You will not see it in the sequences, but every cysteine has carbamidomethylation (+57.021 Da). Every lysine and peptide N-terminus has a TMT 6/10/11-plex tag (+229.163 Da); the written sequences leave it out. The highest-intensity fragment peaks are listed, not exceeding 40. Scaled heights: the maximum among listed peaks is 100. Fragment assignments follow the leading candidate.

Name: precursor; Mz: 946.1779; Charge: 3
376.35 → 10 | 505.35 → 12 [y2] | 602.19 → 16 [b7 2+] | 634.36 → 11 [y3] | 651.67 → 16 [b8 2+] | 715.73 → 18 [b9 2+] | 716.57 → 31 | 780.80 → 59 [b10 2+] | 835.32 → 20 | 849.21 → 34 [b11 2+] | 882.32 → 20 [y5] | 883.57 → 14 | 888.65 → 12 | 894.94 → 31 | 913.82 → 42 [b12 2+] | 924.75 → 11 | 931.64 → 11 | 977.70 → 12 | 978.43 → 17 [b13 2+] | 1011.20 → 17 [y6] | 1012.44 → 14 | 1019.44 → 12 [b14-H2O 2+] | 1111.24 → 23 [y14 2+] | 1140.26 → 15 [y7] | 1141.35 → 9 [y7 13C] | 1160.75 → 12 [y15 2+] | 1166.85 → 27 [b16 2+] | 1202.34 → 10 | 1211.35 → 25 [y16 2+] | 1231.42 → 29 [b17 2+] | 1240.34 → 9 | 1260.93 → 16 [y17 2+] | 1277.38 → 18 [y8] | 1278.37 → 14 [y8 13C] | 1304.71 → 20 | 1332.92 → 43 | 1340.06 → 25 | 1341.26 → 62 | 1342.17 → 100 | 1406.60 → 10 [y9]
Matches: {"SVTVTQKVEEHEETFEEK": "very high"}
Theoretical neutral mass: 2835.5111 Da | Precursor error: +0.3 ppm | Explained intensity: 52% | Bond coverage: 14 of 17 | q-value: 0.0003 | Protein match: Neurofilament medium polypeptide (NEFM, P07197) | Residues: 876-893 | Organism: Homo sapiens | Precursor neutral mass: 2835.512 Da

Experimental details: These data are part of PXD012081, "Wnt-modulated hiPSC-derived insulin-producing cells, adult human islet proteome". The sample comes from Homo sapiens. Conditions of this sample: run type: fraction series; material: hiPSC-derived pancreatic endocrine cells and adult pancreatic islets (mixed in TMT pool); extract: basic pH reversed-phase peptide fraction. The peptides come from proteins digested with trypsin. The fragmentation method was CID, and the measurements were made on Orbitrap Fusion. The fragment scans are low resolution (about ±0.5 m/z).